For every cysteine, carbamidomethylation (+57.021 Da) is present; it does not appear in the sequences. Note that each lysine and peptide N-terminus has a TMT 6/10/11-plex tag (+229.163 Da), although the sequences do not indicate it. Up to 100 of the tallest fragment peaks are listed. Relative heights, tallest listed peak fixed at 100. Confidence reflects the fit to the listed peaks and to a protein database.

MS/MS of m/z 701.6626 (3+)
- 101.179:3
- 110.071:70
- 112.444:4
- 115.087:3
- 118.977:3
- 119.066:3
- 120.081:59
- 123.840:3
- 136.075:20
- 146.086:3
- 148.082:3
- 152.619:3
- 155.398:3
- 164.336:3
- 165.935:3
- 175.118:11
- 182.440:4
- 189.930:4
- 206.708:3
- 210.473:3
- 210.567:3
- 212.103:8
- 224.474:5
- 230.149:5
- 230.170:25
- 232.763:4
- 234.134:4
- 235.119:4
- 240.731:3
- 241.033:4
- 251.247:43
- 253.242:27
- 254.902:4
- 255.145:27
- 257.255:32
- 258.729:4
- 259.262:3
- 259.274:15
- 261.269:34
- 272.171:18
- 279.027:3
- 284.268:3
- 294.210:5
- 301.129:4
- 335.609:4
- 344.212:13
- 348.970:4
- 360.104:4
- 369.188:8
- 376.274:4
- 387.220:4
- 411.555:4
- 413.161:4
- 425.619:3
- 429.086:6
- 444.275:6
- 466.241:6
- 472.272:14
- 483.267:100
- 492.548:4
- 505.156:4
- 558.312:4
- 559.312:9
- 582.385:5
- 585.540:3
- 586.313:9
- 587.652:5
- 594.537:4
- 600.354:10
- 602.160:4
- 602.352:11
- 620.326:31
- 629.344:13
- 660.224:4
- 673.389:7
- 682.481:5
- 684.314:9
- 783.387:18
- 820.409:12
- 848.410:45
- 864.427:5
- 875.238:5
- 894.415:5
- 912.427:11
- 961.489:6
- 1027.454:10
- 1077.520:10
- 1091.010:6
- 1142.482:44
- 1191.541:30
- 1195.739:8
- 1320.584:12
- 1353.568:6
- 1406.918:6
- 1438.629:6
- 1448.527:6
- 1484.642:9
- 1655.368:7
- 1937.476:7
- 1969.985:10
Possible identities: {"NQNDFLDDEYHPNPR": 0.99}
Calculated monoisotopic mass: 2101.9656 Da
Precursor mass error: +0.2 ppm
Matched intensity: 58%
Bonds covered: 12 of 14
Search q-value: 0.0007
Protein match: G8 domain-containing protein (MGAL_10B015038, A0A8B6BGH7)
Location: 1003-1017
Taxon: Mytilus galloprovincialis
Order not fixed by the main ion series: D4-F5, P12-N13
Interpreted peaks:
m/z 483.267: y4
m/z 110.071: imm. H
m/z 120.081: imm. F
m/z 848.410: b5
m/z 1142.482: y9
m/z 620.326: y5
m/z 1191.541: b8
m/z 255.145: y2-17
m/z 230.170: intact tag
m/z 136.075: imm. Y
m/z 272.171: y2
m/z 783.387: y6
m/z 472.272: b2
m/z 344.212: b1
m/z 1320.584: b9
m/z 820.409: a5
m/z 912.427: y7
m/z 175.118: y1
m/z 1027.454: y8
m/z 684.314: b4-17
m/z 586.313: b3
m/z 212.103: internal-PN
m/z 369.188: y3-17
m/z 466.241: y4-17
m/z 444.275: a2
m/z 961.489: b6
m/z 894.415: y7-18
m/z 301.129: internal-YH
m/z 558.312: a3
m/z 235.119: internal-HP
m/z 360.104: internal-DDE

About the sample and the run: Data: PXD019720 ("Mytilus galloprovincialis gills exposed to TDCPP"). The specimen is from Mytilus galloprovincialis. Conditions of this sample: run type: fraction series; material: gills; mixed conditions: control, solvent control (acetone) and TDCPP 10 µg/L at 7 and 28 days; extract: high pH reversed-phase peptide fraction; fraction: fraction 1. Enzyme: trypsin. Measured on LTQ Orbitrap Elite.